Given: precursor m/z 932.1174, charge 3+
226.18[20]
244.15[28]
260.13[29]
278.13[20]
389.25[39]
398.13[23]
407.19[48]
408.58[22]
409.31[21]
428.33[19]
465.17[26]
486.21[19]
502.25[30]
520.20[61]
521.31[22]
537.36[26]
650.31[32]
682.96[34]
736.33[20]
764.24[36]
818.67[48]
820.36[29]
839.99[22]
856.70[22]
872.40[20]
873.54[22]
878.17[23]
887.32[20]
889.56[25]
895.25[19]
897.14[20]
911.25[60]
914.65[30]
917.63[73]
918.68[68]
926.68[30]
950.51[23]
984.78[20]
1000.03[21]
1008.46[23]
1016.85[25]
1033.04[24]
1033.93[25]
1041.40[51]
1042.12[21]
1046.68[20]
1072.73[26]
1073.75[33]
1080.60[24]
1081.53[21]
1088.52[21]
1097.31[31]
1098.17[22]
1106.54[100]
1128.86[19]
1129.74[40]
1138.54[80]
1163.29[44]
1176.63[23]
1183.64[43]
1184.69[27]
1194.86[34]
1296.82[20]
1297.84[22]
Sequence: YDKIEDMAM(ox)M(ox)THLHEPAVLYNLK
Conf.: strong
Runners-up: YDKIEDM(ox)AM(ox)MTHLHEPAVLYNLK, very weak; YDKIEDM(ox)AMM(ox)THLHEPAVLYNLK, very weak
Chemical formula: C123H192N30O38S3; Precursor mass error: +4.6 ppm; Explained intensity: 35%; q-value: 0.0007; Residues whose order the peaks leave open: Y1-K3, M9-L13, H14-E15, Y20-N21, L22-K23
Annotated peaks (best match): y2 (260.13) | b3 (407.19) | b4-18 (502.25) | b4 (520.20) | b4 M+1 (521.31) | y4 (537.36) | y5 (650.31) | b17^3+ (682.96) | a6 (736.33) | b6 (764.24) | y7 (820.36) | b7 (895.25) | y15^2+ (914.65) | y8 (917.63) | y16^2+ (950.51) | y18^2+ (1073.75) | b19^2+ (1129.74) | y10 (1183.64) | y10 M+1 (1184.69) | y20^2+ (1194.86)

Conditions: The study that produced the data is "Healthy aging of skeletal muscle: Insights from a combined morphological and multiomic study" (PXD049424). The sample was obtained from Homo sapiens. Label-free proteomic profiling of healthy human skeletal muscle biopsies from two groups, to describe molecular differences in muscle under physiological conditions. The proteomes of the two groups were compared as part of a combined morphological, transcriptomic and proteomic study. Sample conditions: material: skeletal muscle biopsy; clinical group: healthy (no neuromuscular disorder); extract: whole tissue protein lysate, tryptic digest. Digestion enzyme: trypsin. Acquisition: HCD on Orbitrap Fusion Lumos. Low-resolution MS/MS; allow 0.5 m/z on fragment masses.